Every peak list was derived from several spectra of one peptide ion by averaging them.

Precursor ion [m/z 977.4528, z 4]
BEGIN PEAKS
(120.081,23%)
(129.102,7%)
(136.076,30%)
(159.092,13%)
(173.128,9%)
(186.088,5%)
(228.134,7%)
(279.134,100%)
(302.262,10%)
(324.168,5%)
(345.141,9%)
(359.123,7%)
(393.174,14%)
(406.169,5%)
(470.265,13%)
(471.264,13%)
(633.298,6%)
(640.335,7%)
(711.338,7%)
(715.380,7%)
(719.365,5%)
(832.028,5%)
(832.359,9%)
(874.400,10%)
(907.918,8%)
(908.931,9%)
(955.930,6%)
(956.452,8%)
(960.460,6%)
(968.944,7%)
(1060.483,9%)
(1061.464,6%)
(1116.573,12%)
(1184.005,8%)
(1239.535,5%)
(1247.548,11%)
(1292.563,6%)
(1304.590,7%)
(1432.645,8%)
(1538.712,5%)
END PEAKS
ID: LGWSQYHDTGFIPNNGPTHENQLGAGAFGGYQVNPY (uncertain, 60%)
Ions assigned:
120.081: Imm-F
136.076: Imm-Y
159.092: Imm-W
186.088: internal-GAG
228.134: internal-QV
279.134: y2
393.174: y3
406.169: internal-GGYQ
832.028: b22^3
832.359: b22^3 M+1
1060.483: y20^2
1247.548: b22^2
1292.563: b11

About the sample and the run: The sample was prepared from Escherichia coli. Fragmentation mode: HCD.